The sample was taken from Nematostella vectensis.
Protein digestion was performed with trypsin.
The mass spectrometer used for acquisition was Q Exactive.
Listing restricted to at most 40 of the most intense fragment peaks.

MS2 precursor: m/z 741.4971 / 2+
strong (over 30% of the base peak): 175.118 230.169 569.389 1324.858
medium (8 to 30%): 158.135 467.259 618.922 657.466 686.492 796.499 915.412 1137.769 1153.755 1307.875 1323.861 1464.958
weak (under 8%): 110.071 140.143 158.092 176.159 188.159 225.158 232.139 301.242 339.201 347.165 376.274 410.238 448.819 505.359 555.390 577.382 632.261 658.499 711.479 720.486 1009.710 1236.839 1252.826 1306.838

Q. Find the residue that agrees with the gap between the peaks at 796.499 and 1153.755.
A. A gap of 357.256 fits lysine (K) with a TMT 6/10/11-plex tag, residue mass 357.258.

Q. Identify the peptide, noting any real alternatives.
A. [+229.1629]-VK[+229.1629]PLLQVAR (99%)

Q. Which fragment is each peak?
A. 175.118 y1 | 796.499 y7 | 1153.755 y8 | 577.382 y8(2+) | 686.492 b2 | 448.819 b4(2+) | 1009.710 b5 | 505.359 b5(2+) | 1137.769 b6 | 569.389 b6(2+) | 1236.839 b7 | 618.922 b7(2+) | 1307.875 b8 | 158.092 y1-NH3 | 301.242 a1 | 658.499 a2 | 230.169 whole tag

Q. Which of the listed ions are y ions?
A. y1, y7 and y8.

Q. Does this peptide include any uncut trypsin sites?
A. None present.